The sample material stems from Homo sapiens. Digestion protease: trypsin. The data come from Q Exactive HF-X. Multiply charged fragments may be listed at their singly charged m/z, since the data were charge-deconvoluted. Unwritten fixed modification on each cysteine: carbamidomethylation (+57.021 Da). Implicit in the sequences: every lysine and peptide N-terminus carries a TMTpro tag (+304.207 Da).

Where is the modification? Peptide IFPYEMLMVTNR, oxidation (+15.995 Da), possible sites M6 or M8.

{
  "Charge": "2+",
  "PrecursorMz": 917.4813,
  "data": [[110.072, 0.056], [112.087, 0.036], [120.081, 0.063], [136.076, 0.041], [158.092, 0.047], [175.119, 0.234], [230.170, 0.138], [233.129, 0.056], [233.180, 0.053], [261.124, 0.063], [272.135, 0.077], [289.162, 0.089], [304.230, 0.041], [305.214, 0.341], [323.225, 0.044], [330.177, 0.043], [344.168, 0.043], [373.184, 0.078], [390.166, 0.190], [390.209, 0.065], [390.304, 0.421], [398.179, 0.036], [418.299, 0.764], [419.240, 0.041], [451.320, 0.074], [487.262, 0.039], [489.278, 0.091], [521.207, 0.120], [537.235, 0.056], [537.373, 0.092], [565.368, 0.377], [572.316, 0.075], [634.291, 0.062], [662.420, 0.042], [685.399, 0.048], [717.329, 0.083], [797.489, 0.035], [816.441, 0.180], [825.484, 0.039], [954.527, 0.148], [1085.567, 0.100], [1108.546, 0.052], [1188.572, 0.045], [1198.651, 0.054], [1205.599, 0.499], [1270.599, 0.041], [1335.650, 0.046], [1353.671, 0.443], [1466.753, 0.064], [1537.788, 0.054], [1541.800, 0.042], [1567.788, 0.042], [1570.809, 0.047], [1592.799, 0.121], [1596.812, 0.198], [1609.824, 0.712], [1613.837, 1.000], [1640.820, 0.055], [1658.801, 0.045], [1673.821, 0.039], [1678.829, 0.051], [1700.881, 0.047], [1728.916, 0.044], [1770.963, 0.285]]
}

b6 at 1085.567 and b7 at 1198.651 will fit M8 but will not fit M6. The modification sits at M8, so the peptide is IFPYEMLM[Oxidation]VTNR.

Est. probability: 0.99
Explained peaks:
* 175.12 = y1 +R
* 289.16 = y2 +N
* 390.21 = y3 +T
* 489.28 = y4 +V
* 418.30 = b1 +I
* 565.37 = b2 +F
* 662.42 = b3 +P
* 825.48 = b4 +Y
* 954.53 = b5 +E
* 1085.57 = b6 +M
* 1198.65 = b7 +L
* 158.09 = y1-NH3
* 272.14 = y2-NH3
* 373.18 = y3-NH3
* 572.32 = y5-CH4SO
* 685.40 = y6-CH4SO
* 816.44 = y7-CH4SO
* 1108.55 = y9-CH4SO
* 1205.60 = y10-CH4SO
* 390.30 = a1
* 537.37 = a2
* 797.49 = a4
* 390.17 = int. PYE
* 521.21 = int. PYEM
* 537.24 = int. FPYE
* 634.29 = int. PYEML
* 112.09 = R-NH3 immonium
* 120.08 = F immonium
* 136.08 = Y immonium
* 305.21 = cleaved tag